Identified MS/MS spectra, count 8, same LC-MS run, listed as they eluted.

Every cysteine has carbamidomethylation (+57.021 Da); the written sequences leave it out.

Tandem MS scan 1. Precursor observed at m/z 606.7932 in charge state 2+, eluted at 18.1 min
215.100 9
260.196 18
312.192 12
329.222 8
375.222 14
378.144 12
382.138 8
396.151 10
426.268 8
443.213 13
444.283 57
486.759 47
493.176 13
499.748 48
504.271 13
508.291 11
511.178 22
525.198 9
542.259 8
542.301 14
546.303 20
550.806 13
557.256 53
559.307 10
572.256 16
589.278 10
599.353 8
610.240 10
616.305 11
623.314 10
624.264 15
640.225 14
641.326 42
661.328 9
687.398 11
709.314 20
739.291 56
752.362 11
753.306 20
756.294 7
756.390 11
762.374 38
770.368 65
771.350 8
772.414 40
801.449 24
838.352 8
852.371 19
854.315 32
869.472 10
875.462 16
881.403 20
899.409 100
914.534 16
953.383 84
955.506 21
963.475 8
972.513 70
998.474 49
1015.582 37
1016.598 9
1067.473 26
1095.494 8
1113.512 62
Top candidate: VDVEEHEDIK (99%)
Annotation:
215.100 9 b2
260.196 18 y2
312.192 12 none
329.222 8 none
375.222 14 y3
378.144 12 none
382.138 8 HED internal
396.151 10 EEH internal
426.268 8 none
443.213 13 b4
444.283 57 none
486.759 47 none
493.176 13 none
499.748 48 y8 2+
504.271 13 y4
508.291 11 none
511.178 22 EHED internal
525.198 9 none
542.259 8 none
542.301 14 none
546.303 20 none
550.806 13 none
557.256 53 y9 2+
559.307 10 none
572.256 16 b5
589.278 10 none
599.353 8 none
610.240 10 none
616.305 11 none
623.314 10 y5-H2O
624.264 15 none
640.225 14 none
641.326 42 y5
661.328 9 none
687.398 11 none
709.314 20 b6
739.291 56 none
752.362 11 y6-H2O
753.306 20 none
756.294 7 none
756.390 11 none
762.374 38 none
770.368 65 y6
771.350 8 none
772.414 40 none
801.449 24 none
838.352 8 b7
852.371 19 none
854.315 32 none
869.472 10 none
875.462 16 none
881.403 20 y7-H2O
899.409 100 y7
914.534 16 none
953.383 84 b8
955.506 21 none
963.475 8 none
972.513 70 none
998.474 49 y8
1015.582 37 none
1016.598 9 none
1067.473 26 none
1095.494 8 y9-H2O
1113.512 62 y9

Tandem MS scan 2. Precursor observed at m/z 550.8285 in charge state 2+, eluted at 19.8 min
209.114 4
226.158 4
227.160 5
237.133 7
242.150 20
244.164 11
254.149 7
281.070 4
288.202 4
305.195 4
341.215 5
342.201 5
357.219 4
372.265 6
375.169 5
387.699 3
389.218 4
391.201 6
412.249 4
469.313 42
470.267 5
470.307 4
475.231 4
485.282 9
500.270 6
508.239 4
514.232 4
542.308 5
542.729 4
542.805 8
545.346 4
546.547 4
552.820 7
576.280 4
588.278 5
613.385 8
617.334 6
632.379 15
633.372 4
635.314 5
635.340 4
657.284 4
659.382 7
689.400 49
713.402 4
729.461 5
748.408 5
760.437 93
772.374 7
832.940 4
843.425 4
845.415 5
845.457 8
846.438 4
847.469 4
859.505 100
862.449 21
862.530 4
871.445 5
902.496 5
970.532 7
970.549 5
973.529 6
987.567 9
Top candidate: LQVAGYPKPK (99%)
Annotation:
209.114 4 none
226.158 4 none
227.160 5 none
237.133 7 none
242.150 20 b2
244.164 11 y2
254.149 7 none
281.070 4 none
288.202 4 none
305.195 4 none
341.215 5 b3
342.201 5 none
357.219 4 none
372.265 6 y3
375.169 5 none
387.699 3 none
389.218 4 YPK internal
391.201 6 VAGY internal
412.249 4 b4
469.313 42 y4
470.267 5 none
470.307 4 none
475.231 4 none
485.282 9 none
500.270 6 none
508.239 4 none
514.232 4 none
542.308 5 p-NH3 2+
542.729 4 none
542.805 8 none
545.346 4 none
546.547 4 none
552.820 7 none
576.280 4 none
588.278 5 none
613.385 8 none
617.334 6 none
632.379 15 y5
633.372 4 none
635.314 5 none
635.340 4 none
657.284 4 none
659.382 7 none
689.400 49 y6
713.402 4 none
729.461 5 none
748.408 5 none
760.437 93 y7
772.374 7 none
832.940 4 none
843.425 4 none
845.415 5 none
845.457 8 none
846.438 4 none
847.469 4 none
859.505 100 y8
862.449 21 none
862.530 4 none
871.445 5 none
902.496 5 none
970.532 7 y9-NH3
970.549 5 none
973.529 6 none
987.567 9 y9

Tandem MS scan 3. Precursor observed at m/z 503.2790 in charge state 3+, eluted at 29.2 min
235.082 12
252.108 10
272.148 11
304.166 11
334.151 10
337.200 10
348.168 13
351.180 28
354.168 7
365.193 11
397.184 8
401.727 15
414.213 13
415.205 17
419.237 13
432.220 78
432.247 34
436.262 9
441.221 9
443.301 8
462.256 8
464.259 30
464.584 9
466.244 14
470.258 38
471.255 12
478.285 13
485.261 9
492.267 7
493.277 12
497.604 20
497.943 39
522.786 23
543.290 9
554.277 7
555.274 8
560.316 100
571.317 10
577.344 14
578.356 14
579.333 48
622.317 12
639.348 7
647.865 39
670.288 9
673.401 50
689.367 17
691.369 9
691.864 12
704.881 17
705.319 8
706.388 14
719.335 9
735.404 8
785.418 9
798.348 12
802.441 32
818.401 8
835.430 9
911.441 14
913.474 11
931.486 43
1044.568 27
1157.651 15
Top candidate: VHNLIEELKQER (90%) / VNHLIEELKQER (10%)
Annotation (top candidate):
235.082 12 none
252.108 10 HN internal
272.148 11 y4-NH3 2+
304.166 11 y2
334.151 10 b3-NH3
337.200 10 y5 2+
348.168 13 none
351.180 28 b3
354.168 7 none
365.193 11 HNL internal
397.184 8 none
401.727 15 y6 2+
414.213 13 y3-H2O
415.205 17 none
419.237 13 none
432.220 78 y3
432.247 34 none
436.262 9 none
441.221 9 none
443.301 8 none
462.256 8 none
464.259 30 b4
464.584 9 none
466.244 14 y7 2+
470.258 38 y11 3+
471.255 12 none
478.285 13 none
485.261 9 LIEE internal
492.267 7 none
493.277 12 none
497.604 20 p-NH3 3+
497.943 39 none
522.786 23 y8 2+
543.290 9 y4-NH3
554.277 7 none
555.274 8 none
560.316 100 y4
571.317 10 none
577.344 14 b5
578.356 14 none
579.333 48 y9 2+
622.317 12 none
639.348 7 none
647.865 39 none
670.288 9 none
673.401 50 y5
689.367 17 b6-NH3
691.369 9 none
691.864 12 none
704.881 17 y11 2+
705.319 8 none
706.388 14 b6
719.335 9 none
735.404 8 none
785.418 9 y6-NH3
798.348 12 none
802.441 32 y6
818.401 8 b7-NH3
835.430 9 b7
911.441 14 none
913.474 11 y7-H2O
931.486 43 y7
1044.568 27 y8
1157.651 15 y9

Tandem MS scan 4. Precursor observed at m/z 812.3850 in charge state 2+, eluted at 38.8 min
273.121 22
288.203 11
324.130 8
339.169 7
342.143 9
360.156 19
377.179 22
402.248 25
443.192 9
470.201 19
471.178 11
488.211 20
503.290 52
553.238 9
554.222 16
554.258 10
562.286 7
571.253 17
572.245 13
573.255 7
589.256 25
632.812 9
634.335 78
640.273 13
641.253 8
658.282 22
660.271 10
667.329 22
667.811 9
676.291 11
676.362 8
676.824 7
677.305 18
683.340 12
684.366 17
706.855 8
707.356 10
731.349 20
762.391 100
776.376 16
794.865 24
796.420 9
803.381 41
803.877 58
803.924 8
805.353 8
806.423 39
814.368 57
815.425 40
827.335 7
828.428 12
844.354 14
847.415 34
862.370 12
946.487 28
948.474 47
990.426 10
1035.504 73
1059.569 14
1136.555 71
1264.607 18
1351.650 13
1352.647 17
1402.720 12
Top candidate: SGQSQTSWQMTNLR (99%)
Annotation:
273.121 22 b3
288.203 11 y2
324.130 8 none
339.169 7 none
342.143 9 b4-H2O
360.156 19 b4
377.179 22 none
402.248 25 y3
443.192 9 none
470.201 19 b5-H2O
471.178 11 b5-NH3
488.211 20 b5
503.290 52 y4
553.238 9 none
554.222 16 none
554.258 10 none
562.286 7 none
571.253 17 b6-H2O
572.245 13 none
573.255 7 none
589.256 25 b6
632.812 9 y10 2+
634.335 78 y5
640.273 13 none
641.253 8 none
658.282 22 b7-H2O
660.271 10 none
667.329 22 y11-H2O 2+
667.811 9 y11-NH3 2+
676.291 11 b7
676.362 8 none
676.824 7 none
677.305 18 none
683.340 12 none
684.366 17 none
706.855 8 none
707.356 10 none
731.349 20 y12-H2O 2+
762.391 100 y6
776.376 16 none
794.865 24 none
796.420 9 none
803.381 41 p-H2O 2+
803.877 58 p-NH3 2+
803.924 8 none
805.353 8 none
806.423 39 none
814.368 57 none
815.425 40 none
827.335 7 none
828.428 12 none
844.354 14 b8-H2O
847.415 34 none
862.370 12 b8
946.487 28 none
948.474 47 y7
990.426 10 b9
1035.504 73 y8
1059.569 14 none
1136.555 71 y9
1264.607 18 y10
1351.650 13 y11
1352.647 17 y11 M+1
1402.720 12 none

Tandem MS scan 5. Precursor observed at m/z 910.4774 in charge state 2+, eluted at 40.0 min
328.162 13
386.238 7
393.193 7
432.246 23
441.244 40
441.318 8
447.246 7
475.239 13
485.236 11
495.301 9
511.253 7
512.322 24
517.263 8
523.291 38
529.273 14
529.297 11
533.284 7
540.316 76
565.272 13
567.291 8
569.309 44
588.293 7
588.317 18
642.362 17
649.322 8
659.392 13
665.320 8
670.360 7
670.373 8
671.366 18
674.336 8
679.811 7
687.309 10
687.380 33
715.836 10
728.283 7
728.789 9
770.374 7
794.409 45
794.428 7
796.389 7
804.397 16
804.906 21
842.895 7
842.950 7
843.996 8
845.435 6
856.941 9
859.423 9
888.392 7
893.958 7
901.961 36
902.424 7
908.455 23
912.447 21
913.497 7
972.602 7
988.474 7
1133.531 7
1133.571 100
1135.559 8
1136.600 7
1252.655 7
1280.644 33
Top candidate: LVNNVFPQNPQHGLDK (99%)
Annotation:
328.162 13 VNN internal
386.238 7 none
393.193 7 none
432.246 23 y4
441.244 40 b4
441.318 8 none
447.246 7 none
475.239 13 none
485.236 11 none
495.301 9 none
511.253 7 none
512.322 24 a5
517.263 8 none
523.291 38 b5-NH3
529.273 14 none
529.297 11 none
533.284 7 PQHGL internal
540.316 76 b5
565.272 13 PQNPQ internal
567.291 8 y10 2+
569.309 44 y5
588.293 7 none
588.317 18 none
642.362 17 none
649.322 8 none
659.392 13 a6
665.320 8 none
670.360 7 b6-NH3
670.373 8 none
671.366 18 none
674.336 8 none
679.811 7 none
687.309 10 none
687.380 33 b6
715.836 10 none
728.283 7 none
728.789 9 none
770.374 7 none
794.409 45 y7
794.428 7 none
796.389 7 none
804.397 16 y14 2+
804.906 21 none
842.895 7 none
842.950 7 none
843.996 8 none
845.435 6 y15-NH3 2+
856.941 9 none
859.423 9 none
888.392 7 none
893.958 7 none
901.961 36 p-NH3 2+
902.424 7 none
908.455 23 y8
912.447 21 none
913.497 7 none
972.602 7 none
988.474 7 none
1133.531 7 none
1133.571 100 y10
1135.559 8 none
1136.600 7 none
1252.655 7 none
1280.644 33 y11

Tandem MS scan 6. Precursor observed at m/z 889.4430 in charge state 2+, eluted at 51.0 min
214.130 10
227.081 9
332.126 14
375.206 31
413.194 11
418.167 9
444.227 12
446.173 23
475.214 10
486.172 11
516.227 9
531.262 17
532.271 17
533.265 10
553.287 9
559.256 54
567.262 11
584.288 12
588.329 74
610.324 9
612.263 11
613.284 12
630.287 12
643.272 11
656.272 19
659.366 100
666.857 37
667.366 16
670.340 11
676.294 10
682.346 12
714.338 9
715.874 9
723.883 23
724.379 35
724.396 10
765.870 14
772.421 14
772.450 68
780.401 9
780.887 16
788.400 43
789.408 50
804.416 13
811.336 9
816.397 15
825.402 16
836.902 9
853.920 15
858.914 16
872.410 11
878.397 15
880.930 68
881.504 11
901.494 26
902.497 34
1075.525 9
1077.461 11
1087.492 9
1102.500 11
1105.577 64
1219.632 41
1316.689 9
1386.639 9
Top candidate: AMENLNGFELAGRPMK (99%)
Annotation:
214.130 10 GR internal
227.081 9 none
332.126 14 b3
375.206 31 y3
413.194 11 none
418.167 9 none
444.227 12 none
446.173 23 b4
475.214 10 none
486.172 11 none
516.227 9 none
531.262 17 a5
532.271 17 none
533.265 10 none
553.287 9 y10 2+
559.256 54 b5
567.262 11 none
584.288 12 none
588.329 74 y5
610.324 9 y11 2+
612.263 11 none
613.284 12 none
630.287 12 none
643.272 11 none
656.272 19 b6-NH3
659.366 100 y6
666.857 37 y12 2+
667.366 16 none
670.340 11 none
676.294 10 none
682.346 12 none
714.338 9 none
715.874 9 none
723.883 23 y13 2+
724.379 35 y13 2+ M+1
724.396 10 none
765.870 14 none
772.421 14 none
772.450 68 y7
780.401 9 none
780.887 16 none
788.400 43 y14 2+
789.408 50 none
804.416 13 none
811.336 9 none
816.397 15 b15 2+
825.402 16 none
836.902 9 none
853.920 15 y15 2+
858.914 16 none
872.410 11 none
878.397 15 none
880.930 68 p-NH3 2+
881.504 11 none
901.494 26 y8
902.497 34 none
1075.525 9 none
1077.461 11 none
1087.492 9 none
1102.500 11 b10-NH3
1105.577 64 y10
1219.632 41 y11
1316.689 9 none
1386.639 9 b13-NH3

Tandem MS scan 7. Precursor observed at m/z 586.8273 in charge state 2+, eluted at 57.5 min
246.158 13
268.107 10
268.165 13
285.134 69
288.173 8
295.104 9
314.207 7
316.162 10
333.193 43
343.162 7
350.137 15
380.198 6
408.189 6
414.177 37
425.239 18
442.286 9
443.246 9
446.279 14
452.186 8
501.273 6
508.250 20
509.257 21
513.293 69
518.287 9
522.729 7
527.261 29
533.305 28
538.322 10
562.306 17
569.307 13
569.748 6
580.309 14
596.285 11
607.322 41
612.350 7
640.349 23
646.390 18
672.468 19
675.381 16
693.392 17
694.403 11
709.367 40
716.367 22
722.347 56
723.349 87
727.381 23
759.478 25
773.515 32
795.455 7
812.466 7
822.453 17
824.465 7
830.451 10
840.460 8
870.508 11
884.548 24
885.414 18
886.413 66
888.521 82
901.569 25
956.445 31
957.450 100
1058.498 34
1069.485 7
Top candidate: FHELLSIWK (99%)
Annotation:
246.158 13 none
268.107 10 none
268.165 13 none
285.134 69 b2
288.173 8 none
295.104 9 none
314.207 7 LLS internal
316.162 10 y2-NH3
333.193 43 y2
343.162 7 none
350.137 15 none
380.198 6 none
408.189 6 none
414.177 37 b3
425.239 18 none
442.286 9 none
443.246 9 none
446.279 14 y3
452.186 8 none
501.273 6 none
508.250 20 none
509.257 21 b4-H2O
513.293 69 y8 2+
518.287 9 none
522.729 7 none
527.261 29 b4
533.305 28 y4
538.322 10 none
562.306 17 none
569.307 13 none
569.748 6 none
580.309 14 none
596.285 11 none
607.322 41 none
612.350 7 a5
640.349 23 b5
646.390 18 y5
672.468 19 none
675.381 16 none
693.392 17 none
694.403 11 none
709.367 40 b6-H2O
716.367 22 none
722.347 56 none
723.349 87 none
727.381 23 b6
759.478 25 y6
773.515 32 none
795.455 7 none
812.466 7 a7
822.453 17 b7-H2O
824.465 7 none
830.451 10 none
840.460 8 b7
870.508 11 y7-H2O
884.548 24 none
885.414 18 none
886.413 66 none
888.521 82 y7
901.569 25 none
956.445 31 none
957.450 100 none
1058.498 34 none
1069.485 7 none

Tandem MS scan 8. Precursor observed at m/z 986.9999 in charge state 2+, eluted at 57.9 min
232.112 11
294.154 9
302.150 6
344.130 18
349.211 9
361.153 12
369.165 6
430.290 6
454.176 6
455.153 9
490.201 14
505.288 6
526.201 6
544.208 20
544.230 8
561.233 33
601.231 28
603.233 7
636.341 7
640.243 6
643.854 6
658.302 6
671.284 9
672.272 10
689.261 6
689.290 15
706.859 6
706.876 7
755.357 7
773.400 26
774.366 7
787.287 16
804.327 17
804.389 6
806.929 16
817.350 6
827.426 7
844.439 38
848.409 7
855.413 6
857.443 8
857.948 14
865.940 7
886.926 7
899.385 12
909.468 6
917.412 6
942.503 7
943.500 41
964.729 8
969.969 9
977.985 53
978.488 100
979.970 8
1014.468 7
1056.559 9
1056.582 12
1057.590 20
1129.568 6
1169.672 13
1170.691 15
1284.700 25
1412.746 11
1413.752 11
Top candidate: QMTEAGADIIVAHMGVTTK (99%)
Annotation:
232.112 11 a2
294.154 9 none
302.150 6 none
344.130 18 b3-NH3
349.211 9 y3
361.153 12 b3
369.165 6 none
430.290 6 none
454.176 6 none
455.153 9 none
490.201 14 b4
505.288 6 y5
526.201 6 none
544.208 20 b5-NH3
544.230 8 none
561.233 33 b5
601.231 28 b6-NH3
603.233 7 none
636.341 7 y6
640.243 6 none
643.854 6 none
658.302 6 none
671.284 9 b7-H2O
672.272 10 b7-NH3
689.261 6 none
689.290 15 b7
706.859 6 none
706.876 7 y14 2+
755.357 7 none
773.400 26 y7
774.366 7 none
787.287 16 b8-NH3
804.327 17 b8
804.389 6 b16-NH3 2+
806.929 16 y16 2+
817.350 6 none
827.426 7 none
844.439 38 y8
848.409 7 none
855.413 6 none
857.443 8 y17 2+
857.948 14 y17 2+ M+1
865.940 7 none
886.926 7 none
899.385 12 b9-H2O
909.468 6 none
917.412 6 b9
942.503 7 none
943.500 41 y9
964.729 8 none
969.969 9 none
977.985 53 p-H2O 2+
978.488 100 p-NH3 2+
979.970 8 none
1014.468 7 none
1056.559 9 none
1056.582 12 y10
1057.590 20 none
1129.568 6 b11
1169.672 13 y11
1170.691 15 none
1284.700 25 y12
1412.746 11 y14
1413.752 11 y14 M+1

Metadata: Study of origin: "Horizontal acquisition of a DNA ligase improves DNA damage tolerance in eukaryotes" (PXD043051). The specimen is from Adineta vaga. Sample conditions: material: whole animal soluble protein extract. The protein sample was treated with trypsin for digestion. The mass spectrometer used for acquisition was timsTOF Pro.